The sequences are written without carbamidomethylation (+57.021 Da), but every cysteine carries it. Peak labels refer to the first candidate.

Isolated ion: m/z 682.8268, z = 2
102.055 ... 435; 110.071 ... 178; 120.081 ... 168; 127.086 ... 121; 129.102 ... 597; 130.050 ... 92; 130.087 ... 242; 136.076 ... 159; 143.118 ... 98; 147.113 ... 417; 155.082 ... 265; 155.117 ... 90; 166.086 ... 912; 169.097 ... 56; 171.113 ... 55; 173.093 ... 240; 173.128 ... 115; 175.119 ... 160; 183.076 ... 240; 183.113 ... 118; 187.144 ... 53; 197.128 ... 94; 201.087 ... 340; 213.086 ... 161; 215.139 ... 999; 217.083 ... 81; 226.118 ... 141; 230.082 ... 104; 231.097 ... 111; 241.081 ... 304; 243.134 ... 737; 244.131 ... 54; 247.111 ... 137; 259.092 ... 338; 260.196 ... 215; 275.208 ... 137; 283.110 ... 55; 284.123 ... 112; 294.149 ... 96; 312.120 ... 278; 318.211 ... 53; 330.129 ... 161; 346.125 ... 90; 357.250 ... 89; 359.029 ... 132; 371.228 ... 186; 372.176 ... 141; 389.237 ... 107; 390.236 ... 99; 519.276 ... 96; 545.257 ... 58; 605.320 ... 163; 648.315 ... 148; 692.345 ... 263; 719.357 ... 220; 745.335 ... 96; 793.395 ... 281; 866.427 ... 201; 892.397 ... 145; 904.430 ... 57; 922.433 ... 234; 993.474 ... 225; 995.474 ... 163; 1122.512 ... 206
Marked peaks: imm(E) (102.055), y1-18 (129.102), y1-17 (130.087), y1 (147.113), a2 (215.139), b2 (243.134), y2 (260.196), internal EEA-18 (312.120), internal EEA (330.129), internal SEE (346.125), y3-18 (371.228), b3 (372.176), y3 (389.237), y5 (605.320), y6 (692.345), y7 (793.395), y8-18 (904.430), y8 (922.433), y9 (993.474), y10 (1122.512)
Call: LEEAETSSEELK, 0.99
Mods: none | Formula: C56H93N13O26 | Calculated mass: 1363.6355 Da | Mass error: +2.6 ppm | Share of listed intensity explained: 47% | Backbone bonds with an ion: 9 of 11 | Observed mass: 1363.639 Da | Order not fixed by the main ion series: L1-E2, S8-E9

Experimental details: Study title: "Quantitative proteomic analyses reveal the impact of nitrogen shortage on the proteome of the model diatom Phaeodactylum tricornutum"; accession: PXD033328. The analysed material came from Phaeodactylum tricornutum. Sample details: strain: Pt1 CCMP2561; material: cells; time: 7 days. Cleavage enzyme: trypsin. The peptide ions were fragmented by HCD; the mass spectrometer was Q Exactive HF.